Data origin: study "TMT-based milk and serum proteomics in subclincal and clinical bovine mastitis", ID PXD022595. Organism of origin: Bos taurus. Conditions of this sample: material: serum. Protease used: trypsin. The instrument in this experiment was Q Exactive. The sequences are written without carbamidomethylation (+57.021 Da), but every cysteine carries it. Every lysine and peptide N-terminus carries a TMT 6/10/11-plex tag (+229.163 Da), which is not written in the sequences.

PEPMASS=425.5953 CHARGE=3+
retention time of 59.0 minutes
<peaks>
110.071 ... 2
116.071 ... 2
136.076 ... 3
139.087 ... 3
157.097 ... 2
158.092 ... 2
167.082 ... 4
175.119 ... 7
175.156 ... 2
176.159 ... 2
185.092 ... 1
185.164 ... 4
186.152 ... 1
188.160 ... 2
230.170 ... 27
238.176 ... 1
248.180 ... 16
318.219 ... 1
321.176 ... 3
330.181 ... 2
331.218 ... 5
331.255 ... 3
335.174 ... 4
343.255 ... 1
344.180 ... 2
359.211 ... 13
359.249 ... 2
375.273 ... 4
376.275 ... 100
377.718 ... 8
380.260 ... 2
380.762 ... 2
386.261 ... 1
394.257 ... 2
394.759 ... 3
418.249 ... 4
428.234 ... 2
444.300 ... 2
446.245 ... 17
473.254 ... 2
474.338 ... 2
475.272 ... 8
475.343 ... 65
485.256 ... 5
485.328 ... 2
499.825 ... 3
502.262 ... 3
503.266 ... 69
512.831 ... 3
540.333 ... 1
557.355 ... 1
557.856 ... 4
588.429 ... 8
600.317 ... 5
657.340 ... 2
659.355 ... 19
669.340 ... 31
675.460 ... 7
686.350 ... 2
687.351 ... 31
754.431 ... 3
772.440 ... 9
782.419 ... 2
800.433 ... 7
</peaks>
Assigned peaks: 376.275 y1, 475.343 y2, 238.176 y2²⁺, 588.429 y3, 675.460 y4, 359.211 b1, 446.245 b2, 503.266 b3, 600.317 b4, 687.351 b5, 800.433 b6, 359.249 y1-NH3, 428.234 b2-H2O, 485.256 b3-H2O, 669.340 b5-H2O, 782.419 b6-H2O, 331.218 a1, 418.249 a2, 475.272 a3, 659.355 a5, 772.440 a6, 157.097 internal PS-CO, 167.082 internal PS-H2O, 185.092 internal PS, 230.170 intact tag
Putative peptide: ESGPSLVK, firm, 99%
Precursor error: -0.5 ppm
Matched intensity: 80%
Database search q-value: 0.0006
Measured neutral mass: 1273.764 Da
Order taken from the database: none